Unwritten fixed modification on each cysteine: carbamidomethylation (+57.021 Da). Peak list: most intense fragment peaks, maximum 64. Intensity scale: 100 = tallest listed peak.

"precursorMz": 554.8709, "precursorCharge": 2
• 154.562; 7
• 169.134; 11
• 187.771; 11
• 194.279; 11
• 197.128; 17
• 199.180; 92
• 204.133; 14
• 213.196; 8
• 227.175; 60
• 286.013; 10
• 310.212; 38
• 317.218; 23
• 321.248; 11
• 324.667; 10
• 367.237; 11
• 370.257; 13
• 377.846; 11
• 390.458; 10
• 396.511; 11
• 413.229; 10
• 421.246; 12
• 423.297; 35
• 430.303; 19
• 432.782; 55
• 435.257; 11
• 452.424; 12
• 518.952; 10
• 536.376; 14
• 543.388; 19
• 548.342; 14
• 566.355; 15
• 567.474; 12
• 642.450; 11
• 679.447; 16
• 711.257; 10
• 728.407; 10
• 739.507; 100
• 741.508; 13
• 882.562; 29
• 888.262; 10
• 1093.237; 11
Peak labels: 204.133 (y2 +GK), 317.218 (y3 +L), 430.303 (y4 +L), 543.388 (y5 +L), 642.450 (y6 +V), 739.507 (y7 +P), 370.257 (y7^2), 882.562 (y8 +E[+14.0157]), 227.175 (b2 +LL), 566.355 (b5 +E[+14.0157]PV), 679.447 (b6 +L), 432.782 (y8-H2O^2), 548.342 (b5-H2O), 199.180 (a2), 169.134 (int. PV-CO), 197.128 (int. PV), 310.212 (int. PVL), 423.297 (int. PVLL)
Match: LLE[+14.0157]PVLLLGK
Probability correct: 0.90
PTMs: methylation on E3
Molecular formula: C54H97N11O13
Precursor mass error: +0.5 ppm
Explained intensity: 70%
Bond coverage: 7 of 9
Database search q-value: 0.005

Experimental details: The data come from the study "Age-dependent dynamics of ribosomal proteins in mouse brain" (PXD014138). The analysed material came from Mus musculus. Experimental condition: strain: CD-1 IGS. Digest: trypsin. Recorded on Orbitrap Fusion.